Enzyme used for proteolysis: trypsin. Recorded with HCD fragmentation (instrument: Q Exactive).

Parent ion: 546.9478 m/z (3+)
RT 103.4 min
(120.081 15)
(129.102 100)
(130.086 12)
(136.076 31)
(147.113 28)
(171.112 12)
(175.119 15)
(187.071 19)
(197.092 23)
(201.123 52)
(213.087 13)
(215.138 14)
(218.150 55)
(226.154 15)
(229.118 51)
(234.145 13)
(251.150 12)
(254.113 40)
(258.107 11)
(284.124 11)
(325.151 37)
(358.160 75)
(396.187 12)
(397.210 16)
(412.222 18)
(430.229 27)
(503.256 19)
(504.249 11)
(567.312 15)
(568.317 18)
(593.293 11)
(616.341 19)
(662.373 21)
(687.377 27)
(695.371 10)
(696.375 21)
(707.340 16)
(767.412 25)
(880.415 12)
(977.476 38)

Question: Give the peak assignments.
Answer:
- y1 +K, 147.113
- y2 +A, 218.150
- y4 +PD, 430.229
- y5 +Y, 593.293
- y7 +TW, 880.415
- y8 +P, 977.476
- b4, 412.222
- b6 +IH, 662.373
- y1-H2O, 129.102
- y1-NH3, 130.086
- y2-NH3, 201.123
- int(PDA), 284.124
- Imm-Y, 136.076

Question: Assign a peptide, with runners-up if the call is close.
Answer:
- AKPDIHPTWYPDAK (very high)

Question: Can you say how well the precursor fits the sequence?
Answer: A theoretical m/z of 546.9473 puts the error at +0.8 ppm.

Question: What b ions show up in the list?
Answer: b4 and b6.

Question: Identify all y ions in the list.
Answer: y1, y2, y4, y5, y7 and y8.